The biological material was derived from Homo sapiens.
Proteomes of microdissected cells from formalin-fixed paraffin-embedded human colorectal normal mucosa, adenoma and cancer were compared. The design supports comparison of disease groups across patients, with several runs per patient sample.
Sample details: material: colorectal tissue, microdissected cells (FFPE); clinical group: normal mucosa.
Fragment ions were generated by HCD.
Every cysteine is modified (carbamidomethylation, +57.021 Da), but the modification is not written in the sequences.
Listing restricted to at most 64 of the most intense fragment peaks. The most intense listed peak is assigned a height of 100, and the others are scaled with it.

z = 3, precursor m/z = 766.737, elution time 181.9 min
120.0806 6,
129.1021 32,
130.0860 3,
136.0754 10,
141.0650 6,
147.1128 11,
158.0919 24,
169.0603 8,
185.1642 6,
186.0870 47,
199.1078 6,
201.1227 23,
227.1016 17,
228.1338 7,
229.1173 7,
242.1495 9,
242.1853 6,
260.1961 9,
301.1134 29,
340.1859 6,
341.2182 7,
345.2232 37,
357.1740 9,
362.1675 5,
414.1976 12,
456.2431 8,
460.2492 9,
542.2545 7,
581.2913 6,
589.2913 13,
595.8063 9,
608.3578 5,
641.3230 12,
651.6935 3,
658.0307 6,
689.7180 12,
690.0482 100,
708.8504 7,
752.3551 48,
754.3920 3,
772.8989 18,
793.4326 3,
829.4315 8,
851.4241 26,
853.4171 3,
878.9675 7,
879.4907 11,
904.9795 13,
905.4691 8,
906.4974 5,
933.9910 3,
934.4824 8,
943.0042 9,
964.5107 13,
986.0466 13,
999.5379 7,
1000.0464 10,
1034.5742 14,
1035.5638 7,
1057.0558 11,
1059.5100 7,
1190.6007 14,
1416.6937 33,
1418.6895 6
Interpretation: NADLQVLKPEPELVYEDLRG [firm]
Modifications: none
Monoisotopic mass: 2297.1903 Da
Cleavages seen: 14 of 19
Protein match: Polymeric immunoglobulin receptor (PIGR, P01833)
Neutral mass: 2297.189 Da
Peak labels: y6 at 752.3551, b2 at 186.0870, y3 at 345.2232, y12 at 1416.6937, b3 at 301.1134, y7 at 851.4241, a2 at 158.0919, int(DL-CO) at 201.1227, y13^2 at 772.8989, int(PE) at 227.1016, y10 at 1190.6007, y5 at 589.2913, y8 at 964.5107, b4 at 414.1976, b6 at 641.3230, y18^2 at 1057.0558, imm Y at 136.0754, y17^2 M+1 at 1000.0464, int(DLQ) at 357.1740, y10^2 at 595.8063, int(LQ) at 242.1495, y16^2 at 943.0042, y4 at 460.2492, int(DLQV) at 456.2431, b2-NH3 at 169.0603, y16-NH3^2 at 934.4824, int(LQV) at 341.2182, int(DL) at 229.1173, b5 at 542.2545, y17^2 at 999.5379, y15^2 at 878.9675, y12^2 at 708.8504, int(QV) at 228.1338, int(PE-CO) at 199.1078, int(PEL) at 340.1859, int(LK) at 242.1853, y16-H2O^2 at 933.9910